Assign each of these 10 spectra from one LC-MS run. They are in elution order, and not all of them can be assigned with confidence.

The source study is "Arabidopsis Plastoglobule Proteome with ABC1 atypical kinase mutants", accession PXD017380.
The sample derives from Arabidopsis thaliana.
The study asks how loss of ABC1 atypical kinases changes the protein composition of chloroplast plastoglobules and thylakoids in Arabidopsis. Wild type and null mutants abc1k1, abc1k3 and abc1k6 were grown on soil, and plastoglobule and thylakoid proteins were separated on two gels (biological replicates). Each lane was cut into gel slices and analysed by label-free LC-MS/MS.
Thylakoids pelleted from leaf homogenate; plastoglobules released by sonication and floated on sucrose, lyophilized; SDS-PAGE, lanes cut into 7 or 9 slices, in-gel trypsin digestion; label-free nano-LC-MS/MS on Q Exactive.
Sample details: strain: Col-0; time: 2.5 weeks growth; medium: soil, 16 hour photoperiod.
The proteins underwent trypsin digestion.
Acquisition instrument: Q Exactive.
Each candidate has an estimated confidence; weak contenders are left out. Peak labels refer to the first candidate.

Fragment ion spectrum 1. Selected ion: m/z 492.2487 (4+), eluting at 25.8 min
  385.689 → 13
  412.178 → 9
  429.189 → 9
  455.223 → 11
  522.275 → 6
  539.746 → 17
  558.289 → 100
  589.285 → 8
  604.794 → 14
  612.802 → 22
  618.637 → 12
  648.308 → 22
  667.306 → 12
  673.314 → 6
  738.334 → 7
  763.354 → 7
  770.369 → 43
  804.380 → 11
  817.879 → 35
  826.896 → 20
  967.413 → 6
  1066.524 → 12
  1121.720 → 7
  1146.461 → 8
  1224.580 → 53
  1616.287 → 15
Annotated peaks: 558.289 y5, 673.314 y6 +D, 770.369 y7 +P, 385.689 y7²⁺, 1224.580 y11, 612.802 y11²⁺, 826.896 y14²⁺ +QYH, 589.285 y15³⁺ +I, 817.879 b14²⁺, 429.189 int QYH, 455.223 int PDKN, 667.306 int PDKNPD
Match: LSIQYHPDKNPDPEANK [fairly confident]
Cleavages seen: 7 of 16

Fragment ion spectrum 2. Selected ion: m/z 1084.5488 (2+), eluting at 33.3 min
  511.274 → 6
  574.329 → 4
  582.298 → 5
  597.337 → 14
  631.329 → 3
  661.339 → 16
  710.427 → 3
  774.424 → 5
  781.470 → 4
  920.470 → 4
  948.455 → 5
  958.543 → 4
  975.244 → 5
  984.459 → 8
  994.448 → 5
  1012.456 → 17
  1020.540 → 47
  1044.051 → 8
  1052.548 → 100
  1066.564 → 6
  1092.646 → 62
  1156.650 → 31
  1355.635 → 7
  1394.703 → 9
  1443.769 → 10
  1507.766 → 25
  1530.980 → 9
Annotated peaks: 661.339 y5, 774.424 y6 +I, 958.543 y8 +LA, 1156.650 y10 +PT, 1012.456 b9, 1507.766 b14, 597.337 y5-CH4SO, 710.427 y6-CH4SO, 1092.646 y10-CH4SO, 948.455 b9-CH4SO, 994.448 b9-H2O, 1443.769 b14-CH4SO, 984.459 a9, 1052.548 p-CH4SO²⁺
Match: VAVQM[Oxidation]NDTHPTLAIPELM[Oxidation]R [tentative]

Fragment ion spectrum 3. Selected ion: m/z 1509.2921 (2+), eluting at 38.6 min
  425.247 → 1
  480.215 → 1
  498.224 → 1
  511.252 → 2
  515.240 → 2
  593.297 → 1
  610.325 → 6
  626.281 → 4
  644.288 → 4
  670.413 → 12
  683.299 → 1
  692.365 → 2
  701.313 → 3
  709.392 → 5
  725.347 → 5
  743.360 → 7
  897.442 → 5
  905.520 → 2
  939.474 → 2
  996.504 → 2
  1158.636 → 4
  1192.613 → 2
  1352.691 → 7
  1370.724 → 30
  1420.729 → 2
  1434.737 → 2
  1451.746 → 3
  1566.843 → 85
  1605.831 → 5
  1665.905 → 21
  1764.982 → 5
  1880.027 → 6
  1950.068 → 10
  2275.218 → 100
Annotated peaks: 670.413 y6, 1158.636 y11, 1370.724 y13 +PD, 1566.843 y15 +PV, 1665.905 y16 +V, 1764.982 y17 +V, 1950.068 y19 +AN, 2275.218 y22 +PVE, 644.288 b6, 743.360 b7 +V, 939.474 b9 +PV, 1352.691 b13, 1451.746 b14 +V, 498.224 b5-H2O, 626.281 b6-H2O, 725.347 b7-H2O, 1434.737 b14-NH3, 511.252 int PVEAN, 610.325 int PVEANV
Match: EVDATQVPVEANVVPVPDSTSNVPVVEVK [fairly confident]
Cleavages seen: 10 of 28

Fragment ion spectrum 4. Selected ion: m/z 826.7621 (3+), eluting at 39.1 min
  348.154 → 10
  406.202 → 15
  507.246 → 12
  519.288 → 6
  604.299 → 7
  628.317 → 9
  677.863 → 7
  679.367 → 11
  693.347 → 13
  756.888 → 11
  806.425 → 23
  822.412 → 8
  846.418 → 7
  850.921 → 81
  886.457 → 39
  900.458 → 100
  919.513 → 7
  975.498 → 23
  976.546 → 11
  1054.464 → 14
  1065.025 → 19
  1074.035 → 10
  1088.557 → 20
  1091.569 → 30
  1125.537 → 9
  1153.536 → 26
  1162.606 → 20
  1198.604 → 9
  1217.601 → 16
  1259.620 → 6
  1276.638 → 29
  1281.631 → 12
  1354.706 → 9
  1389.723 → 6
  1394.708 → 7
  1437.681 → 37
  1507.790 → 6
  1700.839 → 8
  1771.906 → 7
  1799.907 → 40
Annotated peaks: 679.367 y6, 406.202 b3 +YEL, 519.288 b4 +L, 1198.604 b10, 628.317 b11²⁺ +G, 1354.706 b12 +V, 677.863 b12²⁺, 756.888 b14²⁺ +TG, 822.412 b15²⁺ +M, 1700.839 b16 +G, 850.921 b16²⁺, 1799.907 b17 +V, 900.458 b17²⁺, 1074.035 b20²⁺ +PYS, 1065.025 b20-H2O²⁺, 1771.906 a17, 348.154 int PYS
Match: YELLKPTSEHGVTGMGVPYSISI [fairly confident]
Cleavages seen: 10 of 22
Another precursor seems to contribute: FDIDANGILSVSASDK (2+, m/z 826.41): 507.246 y5, 693.347 y7, 806.425 y8, 919.513 y9, 1276.638 y13, 1389.723 y14

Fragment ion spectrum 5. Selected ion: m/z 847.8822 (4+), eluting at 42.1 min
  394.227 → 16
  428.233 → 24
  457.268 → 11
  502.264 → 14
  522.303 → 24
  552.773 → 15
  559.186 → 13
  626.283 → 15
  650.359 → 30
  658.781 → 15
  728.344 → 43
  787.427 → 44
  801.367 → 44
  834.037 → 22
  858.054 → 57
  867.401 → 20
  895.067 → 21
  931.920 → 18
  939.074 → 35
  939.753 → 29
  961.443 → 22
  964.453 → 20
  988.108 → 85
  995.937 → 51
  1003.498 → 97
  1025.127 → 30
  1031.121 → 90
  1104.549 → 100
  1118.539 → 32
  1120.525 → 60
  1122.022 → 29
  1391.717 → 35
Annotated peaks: 522.303 y4, 650.359 y5 +Q, 787.427 y6 +H, 1003.498 y8 +SE, 1104.549 y9 +T, 552.773 y9²⁺, 626.283 y10²⁺ +M[Oxidation], 728.344 y12²⁺ +GF, 834.037 y20³⁺, 995.937 b17²⁺, 801.367 y13-NH3²⁺
Match: GLQEFDQAMQHLEENYGFM[Oxidation]TSEHQFISR [fairly confident]
Cleavages seen: 9 of 27

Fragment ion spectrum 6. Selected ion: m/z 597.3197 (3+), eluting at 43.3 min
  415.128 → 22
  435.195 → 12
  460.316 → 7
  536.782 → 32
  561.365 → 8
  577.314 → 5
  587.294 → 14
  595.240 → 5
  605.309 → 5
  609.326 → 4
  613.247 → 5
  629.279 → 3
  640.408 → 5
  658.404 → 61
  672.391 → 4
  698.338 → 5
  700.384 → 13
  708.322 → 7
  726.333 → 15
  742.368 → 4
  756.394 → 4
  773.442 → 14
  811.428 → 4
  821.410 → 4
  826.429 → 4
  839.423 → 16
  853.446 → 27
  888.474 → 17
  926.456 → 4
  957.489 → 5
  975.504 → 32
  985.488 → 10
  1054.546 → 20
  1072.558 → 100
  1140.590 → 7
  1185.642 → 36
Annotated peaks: 460.316 y4, 561.365 y5 +T, 773.442 y7 +DP, 888.474 y8 +D, 975.504 y9 +S, 1072.558 y10 +P, 536.782 y10²⁺, 1185.642 y11 +I, 605.309 b5, 640.408 y6-H2O, 957.489 y9-H2O, 1054.546 y10-H2O, 587.294 b5-H2O, 700.384 b6-H2O, 577.314 a5, 613.247 int PSDDPT
Match: GLTWFIPSDDPTLISK [confident]
Cleavages seen: 7 of 15
Another precursor seems to contribute: LGVAEVQELPFFDTVK (3+, m/z 597.99): 609.326 y5, 756.394 y6, 826.429 b8, 853.446 y7

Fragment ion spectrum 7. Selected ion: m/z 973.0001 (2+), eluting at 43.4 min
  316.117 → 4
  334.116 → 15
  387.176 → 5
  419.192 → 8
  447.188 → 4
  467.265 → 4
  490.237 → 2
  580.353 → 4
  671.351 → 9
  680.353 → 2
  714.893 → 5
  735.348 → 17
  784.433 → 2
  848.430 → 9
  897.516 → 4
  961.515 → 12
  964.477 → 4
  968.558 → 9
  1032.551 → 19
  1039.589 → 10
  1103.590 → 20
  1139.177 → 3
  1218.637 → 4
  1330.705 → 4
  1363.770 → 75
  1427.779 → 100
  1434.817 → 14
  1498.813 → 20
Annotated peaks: 735.348 y7, 848.430 y8 +I, 961.515 y9 +L, 1032.551 y10 +A, 1103.590 y11 +A, 1330.705 y13 +NL, 1427.779 y14 +P, 1498.813 y15 +A, 447.188 b4, 671.351 y7-CH4SO, 784.433 y8-CH4SO, 897.516 y9-CH4SO, 968.558 y10-CH4SO, 1039.589 y11-CH4SO, 1363.770 y14-CH4SO, 1434.817 y15-CH4SO, 964.477 p-NH3²⁺, 467.265 int PNLAA
Match: MSDIAPNLAALIGEM[Oxidation]VGAR [fairly confident]
Cleavages seen: 8 of 18

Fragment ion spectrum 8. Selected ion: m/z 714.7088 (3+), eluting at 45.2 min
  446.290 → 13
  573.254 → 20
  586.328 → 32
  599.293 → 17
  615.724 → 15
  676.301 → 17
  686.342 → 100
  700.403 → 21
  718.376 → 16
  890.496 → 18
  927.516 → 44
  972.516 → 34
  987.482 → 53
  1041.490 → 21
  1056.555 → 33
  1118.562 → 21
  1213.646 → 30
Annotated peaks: 586.328 y4, 927.516 y7 +DLL, 1056.555 y8 +E, 573.254 b5, 686.342 b6 +I, 987.482 b9 +PFG, 599.293 b11-H2O²⁺
Match: KEEGEIPFGVEDLLYYIK [fairly confident]
Cleavages seen: 6 of 17

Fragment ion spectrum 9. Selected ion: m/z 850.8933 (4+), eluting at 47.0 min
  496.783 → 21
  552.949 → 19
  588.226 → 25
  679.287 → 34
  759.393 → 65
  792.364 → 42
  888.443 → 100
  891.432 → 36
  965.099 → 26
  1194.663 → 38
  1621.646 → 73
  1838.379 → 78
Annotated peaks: 759.393 y7, 888.443 y8 +E, 679.287 b6, 792.364 b7 +I, 891.432 b8 +V
Match: AAM[Oxidation]M[Oxidation]ELIVDLDDEVMENYLEGVEPDEATVK [tentative]

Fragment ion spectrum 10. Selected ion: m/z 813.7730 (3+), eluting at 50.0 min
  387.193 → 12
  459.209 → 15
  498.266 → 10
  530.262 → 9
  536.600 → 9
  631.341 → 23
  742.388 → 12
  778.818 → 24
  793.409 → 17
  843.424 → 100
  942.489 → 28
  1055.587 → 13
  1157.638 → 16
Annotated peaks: 631.341 y5, 843.424 y7 +PD, 942.489 y8 +V, 742.388 b6, 530.262 int PFVDA
Match: TNQLVWIPFVDAIVPDVDLER [fairly confident]
Cleavages seen: 4 of 20